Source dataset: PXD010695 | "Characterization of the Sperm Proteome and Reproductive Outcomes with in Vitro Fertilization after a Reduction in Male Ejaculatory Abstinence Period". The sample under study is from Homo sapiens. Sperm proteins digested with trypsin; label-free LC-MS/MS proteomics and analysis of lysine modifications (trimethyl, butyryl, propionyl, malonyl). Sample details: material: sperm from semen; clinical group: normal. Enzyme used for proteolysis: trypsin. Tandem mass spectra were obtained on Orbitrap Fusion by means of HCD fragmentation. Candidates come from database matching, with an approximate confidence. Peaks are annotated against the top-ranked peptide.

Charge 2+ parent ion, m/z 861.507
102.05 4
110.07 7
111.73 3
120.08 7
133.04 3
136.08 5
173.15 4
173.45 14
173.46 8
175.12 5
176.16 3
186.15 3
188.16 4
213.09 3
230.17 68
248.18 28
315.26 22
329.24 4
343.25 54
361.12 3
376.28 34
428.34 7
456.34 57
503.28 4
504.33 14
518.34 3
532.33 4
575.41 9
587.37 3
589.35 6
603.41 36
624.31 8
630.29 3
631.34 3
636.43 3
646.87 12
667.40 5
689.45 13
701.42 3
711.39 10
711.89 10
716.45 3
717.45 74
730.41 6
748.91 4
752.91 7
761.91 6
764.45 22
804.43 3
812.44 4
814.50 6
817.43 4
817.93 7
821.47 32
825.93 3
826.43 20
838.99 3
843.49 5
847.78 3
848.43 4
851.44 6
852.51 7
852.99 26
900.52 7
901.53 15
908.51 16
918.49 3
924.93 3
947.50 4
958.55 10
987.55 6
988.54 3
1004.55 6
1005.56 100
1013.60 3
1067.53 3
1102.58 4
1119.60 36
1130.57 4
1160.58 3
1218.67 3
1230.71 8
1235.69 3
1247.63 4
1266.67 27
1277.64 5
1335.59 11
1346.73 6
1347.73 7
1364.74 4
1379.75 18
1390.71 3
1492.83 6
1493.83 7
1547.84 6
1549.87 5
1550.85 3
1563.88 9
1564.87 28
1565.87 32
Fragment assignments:
376.28: y1
504.33: y2
667.40: y3
764.45: y4
821.47: y5
908.51: y6
1005.56: y7
503.28: y7 2+
1119.60: y8
1266.67: y9
1379.75: y10
343.25: b1
456.34: b2
603.41: b3
717.45: b4
814.50: b5
901.53: b6
958.55: b7
1218.67: b9
1346.73: b10
987.55: y7-H2O
988.54: y7-NH3
1102.58: y8-NH3
315.26: a1
428.34: a2
575.41: a3
689.45: a4
852.99: parent-NH3 2+
630.29: internal-PSGPYQ
120.08: immonium F
136.08: immonium Y
230.17: tag ion
1347.73: b10 isotope
Match: (+229.16)-LLFNPSGPYQK(+229.16) (confidence 99%)
Mods: a TMT 6/10/11-plex tag on the N-terminus and a TMT 6/10/11-plex tag on K11
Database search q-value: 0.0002
Source protein: Chemokine-like factor (CKLF, Q9UBR5)
Protein positions: 132-142
Taxon: Homo sapiens